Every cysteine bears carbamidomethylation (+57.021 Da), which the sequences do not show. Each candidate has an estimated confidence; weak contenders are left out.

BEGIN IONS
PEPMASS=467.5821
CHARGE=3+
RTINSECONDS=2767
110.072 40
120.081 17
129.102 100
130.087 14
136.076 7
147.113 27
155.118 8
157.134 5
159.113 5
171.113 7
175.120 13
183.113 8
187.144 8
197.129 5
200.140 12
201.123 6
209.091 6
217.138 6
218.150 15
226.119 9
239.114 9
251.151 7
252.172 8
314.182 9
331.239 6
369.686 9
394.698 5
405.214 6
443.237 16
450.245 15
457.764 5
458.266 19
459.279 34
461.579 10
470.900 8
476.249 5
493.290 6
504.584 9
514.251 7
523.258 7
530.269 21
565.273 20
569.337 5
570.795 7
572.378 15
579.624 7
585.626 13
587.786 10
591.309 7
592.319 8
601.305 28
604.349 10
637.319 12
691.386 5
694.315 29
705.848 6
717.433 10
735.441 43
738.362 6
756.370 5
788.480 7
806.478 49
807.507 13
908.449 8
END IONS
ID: NKIHTLEDFQR
Match confidence: 99%
Runners-up: none found
Modifications: none | Calculated monoisotopic mass: 1399.7208 Da | Error: +2.6 ppm | Share of listed intensity explained: 22% | Backbone bonds with an ion: 6 of 10 | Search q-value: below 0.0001 | From protein: 3-hydroxyacyl-CoA dehydrogenase type-2 (Hsd17b10, O08756) | Protein positions: 106-116 | Order not fixed by the main ion series: N1-I3, T5-L6, F9-Q10
Annotation: 110.07: imm(H), 120.08: imm(F), 175.12: y1+, 226.12: b2-NH3+, 450.25: y3+, 461.58: parent-H2O+++, 476.25: b8++, 493.29: b4+, 514.25: y8-H2O++, 523.26: y8++, 565.27: y4+, 570.80: y9-H2O++, 694.32: y5+, 908.45: y7+
Probably mixed in: KAYGLALAK, 2+, precursor 467.79. Ions: 147.11: y1+, 200.14: b2+, 218.15: y2+, 572.38: y6+, 604.35: b6+, 717.43: b7+, 735.44: y7+, 806.48: y8+

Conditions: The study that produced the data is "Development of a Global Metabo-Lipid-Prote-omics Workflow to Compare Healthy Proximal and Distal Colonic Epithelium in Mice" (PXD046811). Material from Mus musculus was analysed. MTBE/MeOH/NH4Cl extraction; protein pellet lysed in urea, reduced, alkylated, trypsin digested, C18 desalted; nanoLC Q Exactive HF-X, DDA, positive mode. Sample conditions: genotype: wild type; health: healthy. Proteins were cut into peptides with trypsin. Measured on Q Exactive HF-X (HCD).